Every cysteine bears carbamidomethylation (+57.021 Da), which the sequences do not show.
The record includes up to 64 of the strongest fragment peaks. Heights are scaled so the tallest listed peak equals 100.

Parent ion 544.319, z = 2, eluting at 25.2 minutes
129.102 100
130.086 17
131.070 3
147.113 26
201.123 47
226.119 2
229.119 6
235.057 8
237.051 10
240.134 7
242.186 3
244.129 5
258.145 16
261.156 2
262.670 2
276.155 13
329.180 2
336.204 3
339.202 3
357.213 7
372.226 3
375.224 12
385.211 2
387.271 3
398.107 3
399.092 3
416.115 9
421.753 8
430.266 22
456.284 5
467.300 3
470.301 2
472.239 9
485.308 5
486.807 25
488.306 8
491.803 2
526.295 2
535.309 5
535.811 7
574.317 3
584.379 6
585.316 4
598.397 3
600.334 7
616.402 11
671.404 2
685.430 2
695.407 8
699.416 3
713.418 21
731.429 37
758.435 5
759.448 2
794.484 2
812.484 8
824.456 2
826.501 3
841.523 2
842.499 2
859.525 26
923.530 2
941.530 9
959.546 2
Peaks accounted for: 147.113 (y1); 276.155 (y2); 375.224 (y3); 488.306 (y4); 616.402 (y5); 731.429 (y6); 859.525 (y7); 430.266 (y7++); 486.807 (y8++); 229.119 (b2); 357.213 (b3); 472.239 (b4); 600.334 (b5); 713.418 (b6); 812.484 (b7); 941.530 (b8); 129.102 (y1-H2O); 130.086 (y1-NH3); 258.145 (y2-H2O); 470.301 (y4-H2O); 598.397 (y5-H2O); 842.499 (y7-NH3); 421.753 (y7-NH3++); 339.202 (b3-H2O); 695.407 (b6-H2O); 794.484 (b7-H2O); 201.123 (a2); 535.811 (precursor-NH3++); 242.186 (internal LK); 244.129 (internal KD); 372.226 (internal KDK); 456.284 (internal DKIV); 485.308 (internal LKDK)
Best match: DLKDKIVEK
Certainty: 99%
Elemental formula: C48H86N12O16; Monoisotopic mass: 1086.6285 Da; Intensity explained: 81%; Backbone bonds with an ion: 8 of 8; Taxon: Homo sapiens

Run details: Sample species: Homo sapiens. Sample details: material: cultured cells incubated with human plasma; treatment: human plasma and biotin (TurboID proximity labeling); extract: streptavidin pull-down of biotinylated proteins. The enzyme used for digestion was trypsin. MS2 spectra: HCD, acquired on Q Exactive.